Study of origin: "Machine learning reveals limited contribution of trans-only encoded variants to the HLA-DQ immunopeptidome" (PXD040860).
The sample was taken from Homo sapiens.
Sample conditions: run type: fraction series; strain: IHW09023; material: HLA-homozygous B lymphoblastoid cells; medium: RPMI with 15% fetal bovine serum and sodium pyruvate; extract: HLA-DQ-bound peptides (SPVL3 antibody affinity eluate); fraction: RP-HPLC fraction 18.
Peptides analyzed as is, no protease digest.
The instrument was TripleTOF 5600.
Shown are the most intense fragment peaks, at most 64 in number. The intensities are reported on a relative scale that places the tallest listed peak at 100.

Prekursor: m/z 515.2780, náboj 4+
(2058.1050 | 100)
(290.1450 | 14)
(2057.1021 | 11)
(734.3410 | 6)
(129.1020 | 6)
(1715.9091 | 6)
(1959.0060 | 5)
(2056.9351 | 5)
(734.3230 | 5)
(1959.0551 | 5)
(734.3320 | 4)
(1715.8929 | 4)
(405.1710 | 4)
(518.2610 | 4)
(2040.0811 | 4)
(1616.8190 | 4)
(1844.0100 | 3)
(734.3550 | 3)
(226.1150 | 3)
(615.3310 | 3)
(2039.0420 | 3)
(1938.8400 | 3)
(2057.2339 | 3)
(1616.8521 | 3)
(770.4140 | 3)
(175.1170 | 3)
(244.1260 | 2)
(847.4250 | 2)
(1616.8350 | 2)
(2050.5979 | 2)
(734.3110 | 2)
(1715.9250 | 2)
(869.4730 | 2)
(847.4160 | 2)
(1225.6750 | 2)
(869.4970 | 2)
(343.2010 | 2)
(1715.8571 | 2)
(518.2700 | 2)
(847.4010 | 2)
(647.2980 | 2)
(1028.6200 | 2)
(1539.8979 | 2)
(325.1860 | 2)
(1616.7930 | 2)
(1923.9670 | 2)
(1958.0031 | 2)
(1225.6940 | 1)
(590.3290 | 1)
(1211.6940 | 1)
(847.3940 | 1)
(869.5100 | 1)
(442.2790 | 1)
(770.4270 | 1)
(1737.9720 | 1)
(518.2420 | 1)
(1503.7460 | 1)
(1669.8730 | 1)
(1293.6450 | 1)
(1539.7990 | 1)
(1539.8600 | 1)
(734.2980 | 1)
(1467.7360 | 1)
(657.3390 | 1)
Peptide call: VDKVLERDQKLSELDDR
Confidence in the match: 0.99
Other candidates: nothing close
PTMs: none | Mass error: +3.7 ppm | Share of listed intensity explained: 58% | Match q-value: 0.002 | Measured neutral mass: 2057.083 Da
Peak identities: 175.1170 is y1; 290.1450 is y2; 405.1710 is y3; 518.2610 is y4; 647.2980 is y5; 734.3320 is y6; 847.4160 is y7; 1503.7460 is y12; 1616.8190 is y13; 1715.8929 is y14; 1844.0100 is y15; 615.3310 is y15³⁺; 1959.0060 is y16; 343.2010 is b3; 442.2790 is b4; 1211.6940 is b10; 590.3290 is b15³⁺; 325.1860 is b3-H2O; 2058.1050 is precursor